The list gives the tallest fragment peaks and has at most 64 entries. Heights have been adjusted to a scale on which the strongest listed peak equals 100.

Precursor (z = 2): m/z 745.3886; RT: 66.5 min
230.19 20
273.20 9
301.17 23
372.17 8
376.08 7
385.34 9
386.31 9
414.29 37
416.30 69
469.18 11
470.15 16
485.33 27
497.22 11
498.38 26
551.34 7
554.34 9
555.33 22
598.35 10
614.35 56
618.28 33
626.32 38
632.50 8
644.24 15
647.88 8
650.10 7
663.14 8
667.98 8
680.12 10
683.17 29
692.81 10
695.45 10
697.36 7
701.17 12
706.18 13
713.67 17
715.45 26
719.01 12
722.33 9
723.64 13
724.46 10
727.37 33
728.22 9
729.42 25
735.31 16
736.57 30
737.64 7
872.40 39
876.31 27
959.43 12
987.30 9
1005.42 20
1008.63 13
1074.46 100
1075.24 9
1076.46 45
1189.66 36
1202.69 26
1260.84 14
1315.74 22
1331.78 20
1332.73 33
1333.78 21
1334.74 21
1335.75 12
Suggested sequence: (+229.16)-ALAEEESDQIR
How sure: high, 99%
Molecular formula: C59[13C]4H105N16[15N]O24
Calculated mass: 1488.7623 Da
Precursor error: +0.2 ppm
Bonds covered: 9 of 10
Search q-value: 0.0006
From protein: Stress-induced-phosphoprotein 1 (PAPYR_2912, A0ABQ8UND4)
Organism: Paratrimastix pyriformis
Order not fixed by the main ion series: none
Fragment ions:
1074.46 b8
416.30 y3
614.35 b4
1076.46 y9
872.40 b6
414.29 b2
1189.66 y10
618.28 y5
736.57 p-H2O 2+
876.31 y7
485.33 b3
715.45 a5
1202.69 b9
301.17 b1
1315.74 b10
1005.42 y8
959.43 b7
273.20 a1

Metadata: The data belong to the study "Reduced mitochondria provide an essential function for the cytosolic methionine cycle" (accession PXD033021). The sample material stems from Paratrimastix pyriformis. Sample conditions: material: cells; tmt channels: differential centrifugation subcellular fractions (LOPIT). The protein sample was treated with trypsin for digestion. Fragmentation: CID; instrument: Orbitrap Fusion. The fragment scans are low resolution (about ±0.5 m/z).